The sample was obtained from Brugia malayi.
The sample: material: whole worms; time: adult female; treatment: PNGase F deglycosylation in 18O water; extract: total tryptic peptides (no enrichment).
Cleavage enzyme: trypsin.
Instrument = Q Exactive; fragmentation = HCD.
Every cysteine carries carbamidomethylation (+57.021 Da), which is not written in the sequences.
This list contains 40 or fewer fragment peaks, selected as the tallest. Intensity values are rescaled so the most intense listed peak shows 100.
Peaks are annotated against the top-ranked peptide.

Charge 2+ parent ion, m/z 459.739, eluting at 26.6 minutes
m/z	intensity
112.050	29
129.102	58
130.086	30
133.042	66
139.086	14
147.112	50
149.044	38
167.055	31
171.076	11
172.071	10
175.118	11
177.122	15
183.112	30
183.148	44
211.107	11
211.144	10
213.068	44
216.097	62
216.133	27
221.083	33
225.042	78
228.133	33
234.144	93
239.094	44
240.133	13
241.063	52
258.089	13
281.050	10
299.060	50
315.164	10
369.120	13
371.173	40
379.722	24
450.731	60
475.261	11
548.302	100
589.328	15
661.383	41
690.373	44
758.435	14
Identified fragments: 147.112 is y1; 234.144 is y2; 548.302 is y6; 661.383 is y7; 758.435 is y8; 379.722 is y8++; 258.089 is b2; 371.173 is b3; 129.102 is y1-H2O; 130.086 is y1-NH3; 216.133 is y2-H2O; 133.042 is a1; 450.731 is precursor-H2O++; 183.148 is int. PI-CO; 211.144 is int. PI; 216.097 is int. SGA; 228.133 is int. GAV; 315.164 is int. SGAV
Likeliest peptide: CPISGAVSK
Conf.: 0.99
Modified residues: only the fixed ones
Calculated mass: 917.4641 Da
Cleavages seen: 5 of 8
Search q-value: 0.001
Taxon: Brugia malayi